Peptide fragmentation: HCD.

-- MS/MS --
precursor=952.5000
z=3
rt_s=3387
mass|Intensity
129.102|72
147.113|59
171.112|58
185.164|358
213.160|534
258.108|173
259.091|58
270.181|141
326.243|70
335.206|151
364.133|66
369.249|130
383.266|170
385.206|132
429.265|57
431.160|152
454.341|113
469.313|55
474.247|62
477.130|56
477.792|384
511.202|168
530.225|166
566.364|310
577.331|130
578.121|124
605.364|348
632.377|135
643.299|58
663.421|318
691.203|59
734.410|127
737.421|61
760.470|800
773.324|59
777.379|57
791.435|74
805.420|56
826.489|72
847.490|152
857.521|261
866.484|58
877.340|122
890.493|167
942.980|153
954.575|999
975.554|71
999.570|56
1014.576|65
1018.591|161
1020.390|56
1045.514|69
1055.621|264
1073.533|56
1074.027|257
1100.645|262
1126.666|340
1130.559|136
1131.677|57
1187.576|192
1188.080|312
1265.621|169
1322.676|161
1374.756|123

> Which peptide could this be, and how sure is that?
* VLLGVDLGSMDEEEEIATPPPPPPPKK (99%)

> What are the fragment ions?
mz,ion
954.575,y(9)
760.470,y(7)
213.160,b(2)
477.792,y(9)++
185.164,a(2)
1126.666,y(11)
663.421,y(6)
1188.080,y(22)++ 13C
566.364,y(5)
1055.621,y(10)
857.521,y(8)
1187.576,y(22)++
383.266,b(4)
1265.621,y(24)++
270.181,int. LGV
385.206,int. LGVD
129.102,y(1)-H2O
326.243,b(3)
147.113,y(1)
259.091,int. EE
171.112,int. LG
429.265,y(8)++
805.420,y(15)-NH3++
469.313,y(4)

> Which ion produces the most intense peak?
m/z 954.575 represents y(9), namely the last 9 residues (PPPPPPPKK), charge 1+.

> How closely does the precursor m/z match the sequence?
The error is +3.8 ppm, given a calculated m/z of 952.4964.

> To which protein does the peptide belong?
Stress-induced-phosphoprotein 1 (STIP1, P31948), residues 181 to 207.

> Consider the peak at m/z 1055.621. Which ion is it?
m/z 1055.621 is labelled y(10), which refers to the last 10 residues (TPPPPPPPKK), charge 1+.